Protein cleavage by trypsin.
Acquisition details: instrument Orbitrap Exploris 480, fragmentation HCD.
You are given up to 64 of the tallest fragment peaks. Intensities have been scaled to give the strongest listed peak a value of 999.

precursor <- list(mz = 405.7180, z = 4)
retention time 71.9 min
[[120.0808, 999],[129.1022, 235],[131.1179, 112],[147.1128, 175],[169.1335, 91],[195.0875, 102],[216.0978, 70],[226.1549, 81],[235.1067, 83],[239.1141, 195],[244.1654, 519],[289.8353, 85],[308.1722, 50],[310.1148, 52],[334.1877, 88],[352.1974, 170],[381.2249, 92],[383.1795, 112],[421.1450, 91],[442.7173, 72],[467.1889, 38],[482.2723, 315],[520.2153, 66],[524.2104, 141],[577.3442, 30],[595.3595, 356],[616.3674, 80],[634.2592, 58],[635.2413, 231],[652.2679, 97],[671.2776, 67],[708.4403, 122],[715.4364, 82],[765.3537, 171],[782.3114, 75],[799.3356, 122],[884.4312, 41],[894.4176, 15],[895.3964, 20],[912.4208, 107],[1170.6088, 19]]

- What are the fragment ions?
  - 147.1128: y1
- 244.1654: y2
- 381.2249: y3
- 482.2723: y4
- 595.3595: y5
- 708.4403: y6
- 765.3537: b7
- 383.1795: b7^2
- 912.4208: b8
- 129.1022: y1-18
- 226.1549: y2-18
- 577.3442: y5-18
- 894.4176: b8-18
- 895.3964: b8-17
- 884.4312: a8
- 195.0875: int(GH)
- 239.1141: int(TH)
- 310.1148: int(GHD)
- 334.1877: int(ITH-18)
- 352.1974: int(ITH)
- 467.1889: int(HDVD)
- 120.0808: imm(F)

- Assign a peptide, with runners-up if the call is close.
  LQGHDVDFLITHPK, 99%